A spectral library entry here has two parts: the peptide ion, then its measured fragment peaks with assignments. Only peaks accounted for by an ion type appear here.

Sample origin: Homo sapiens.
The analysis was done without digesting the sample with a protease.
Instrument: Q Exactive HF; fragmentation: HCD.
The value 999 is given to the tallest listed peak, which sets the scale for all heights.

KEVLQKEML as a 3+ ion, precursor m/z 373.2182
84.045(162) imm E-H2O
84.082(575) imm K-NH3
86.097(999) imm L/I
101.072(74) imm Q
101.108(50) a1
102.056(151) imm E
104.054(181) imm M
132.102(371) y1
240.135(150) b2-H2O
241.119(44) b2-NH3
258.146(65) b2
339.204(46) b3-H2O
340.187(31) b3-NH3
357.214(168) b3
386.204(19) internal QKE
389.186(22) internal KEM
419.247(53) b7-H2O++
419.740(54) b7-NH3++
428.252(96) b7++
470.299(44) b4
520.282(37) y4
598.358(48) b5
630.329(18) y5-H2O
631.318(15) y5-NH3
726.453(17) b6
Probability correct: 0.99

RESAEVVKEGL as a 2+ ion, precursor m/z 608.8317
84.045(116) imm E-H2O
84.082(999) imm K-NH3
86.097(320) imm L/I
102.056(76) imm E
112.088(56) imm R-NH3
132.102(238) y1
171.113(39) y2-H2O
189.124(50) y2
286.153(56) b2
300.157(88) y3-H2O
318.168(43) y3
428.251(26) y4-H2O
446.262(177) y4
505.769(251) b9-H2O++
514.774(368) b9++
543.286(120) b10++
545.328(38) y5
573.266(189) b5
599.829(48) precursor-H2O++
600.322(43) precursor-NH3++
644.340(53) a6
672.333(266) b6
743.407(224) a7
771.402(544) b7
899.496(207) b8
Probability correct: 0.99